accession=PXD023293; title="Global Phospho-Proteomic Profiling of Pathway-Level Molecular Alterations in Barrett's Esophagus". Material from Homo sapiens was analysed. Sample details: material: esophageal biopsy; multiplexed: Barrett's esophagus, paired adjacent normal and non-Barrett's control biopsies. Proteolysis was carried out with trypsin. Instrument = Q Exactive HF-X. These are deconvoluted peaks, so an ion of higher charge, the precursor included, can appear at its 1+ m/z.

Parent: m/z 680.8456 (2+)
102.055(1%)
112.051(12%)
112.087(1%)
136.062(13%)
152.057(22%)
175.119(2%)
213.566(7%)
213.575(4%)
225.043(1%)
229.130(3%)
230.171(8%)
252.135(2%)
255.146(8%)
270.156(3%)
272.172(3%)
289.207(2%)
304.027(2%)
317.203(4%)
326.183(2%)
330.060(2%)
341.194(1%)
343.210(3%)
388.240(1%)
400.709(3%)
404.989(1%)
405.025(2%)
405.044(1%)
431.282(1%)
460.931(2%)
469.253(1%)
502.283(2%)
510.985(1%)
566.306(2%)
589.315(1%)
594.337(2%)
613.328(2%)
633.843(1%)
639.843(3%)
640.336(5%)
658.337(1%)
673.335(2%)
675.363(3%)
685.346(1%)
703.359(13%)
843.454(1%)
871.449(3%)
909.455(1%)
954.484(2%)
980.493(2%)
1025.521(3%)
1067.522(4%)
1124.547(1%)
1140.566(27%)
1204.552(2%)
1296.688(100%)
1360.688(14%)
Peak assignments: y1 at 175.12, y2 at 272.17, y3 at 343.21, y6 at 658.34, b1 at 317.20, b2 at 388.24, b3 at 502.28, b4 at 589.32, b5 at 703.36, b7 at 871.45, y2-NH3 at 255.15, y3-NH3 at 326.18, y6-CH4SO at 594.34, y9-CH4SO at 909.46, y10-CH4SO at 980.49, b5-H2O at 685.35, b8-CH4SO at 954.48, b9-CH4SO at 1025.52, a1 at 289.21, a5 at 675.36, a7 at 843.45, p at 1360.69, immonium R-NH3 at 112.09, cleaved tag at 230.17
ID: (+229.16)-SANSNPAM(+15.99)APR (confidence 0.90)
Mods: a TMT 6/10/11-plex tag on the N-terminus and oxidation on M8
Calculated monoisotopic mass: 1359.6768 Da
Mass error: -0.1 ppm
Backbone bonds with an ion: 9 of 10
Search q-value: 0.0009
Protein match: Somatostatin (SST, P61278)
Organism: Homo sapiens
Measured neutral mass: 1359.677 Da
Residues whose order the peaks leave open: P6-A7